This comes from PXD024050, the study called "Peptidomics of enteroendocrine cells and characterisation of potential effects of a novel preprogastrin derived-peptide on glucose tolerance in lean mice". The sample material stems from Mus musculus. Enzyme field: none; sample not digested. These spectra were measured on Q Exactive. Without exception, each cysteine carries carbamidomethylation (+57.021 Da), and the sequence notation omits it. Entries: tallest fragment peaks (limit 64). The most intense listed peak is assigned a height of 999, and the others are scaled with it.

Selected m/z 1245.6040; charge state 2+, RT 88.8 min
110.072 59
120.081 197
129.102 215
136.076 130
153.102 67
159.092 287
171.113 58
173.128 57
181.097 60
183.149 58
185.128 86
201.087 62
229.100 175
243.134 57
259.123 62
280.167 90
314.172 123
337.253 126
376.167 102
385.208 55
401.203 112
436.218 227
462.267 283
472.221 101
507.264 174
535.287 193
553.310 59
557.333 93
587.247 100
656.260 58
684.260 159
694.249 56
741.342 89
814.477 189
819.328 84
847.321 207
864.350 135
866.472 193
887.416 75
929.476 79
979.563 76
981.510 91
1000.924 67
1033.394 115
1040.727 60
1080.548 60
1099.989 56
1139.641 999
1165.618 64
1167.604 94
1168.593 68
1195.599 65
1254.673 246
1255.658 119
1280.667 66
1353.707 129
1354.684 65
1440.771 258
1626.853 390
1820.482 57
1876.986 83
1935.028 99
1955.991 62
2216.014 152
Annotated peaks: 814.477 y8 | 1139.641 y11 | 1254.673 y12 | 1440.771 y14 | 1626.853 y15 | 171.113 b2 | 472.221 b4 | 587.247 b5 | 864.350 b7 | 385.208 y4-H2O | 153.102 b2-H2O | 684.260 b6-NH3 | 847.321 b7-NH3 | 1033.394 b8-NH3 | 185.128 int. AL | 201.087 int. AE | 243.134 int. EL | 314.172 int. LAE | 553.310 int. PLDRA | 136.076 imm Y | 159.092 imm W
Ranked matches: {"LGWDDNYWSVDPLDRALAELAA": "fairly confident, 90%"}
Chemical formula: C113H164N28O36; Precursor mass error: +2.9 ppm; Share of listed intensity explained: 47%; Bond coverage: 8 of 21; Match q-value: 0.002; Neutral mass: 2489.193 Da; Residues the ladder does not order: L1-G2, W3-D4, N6-Y7, S9-V10, P12-D14, R15-A22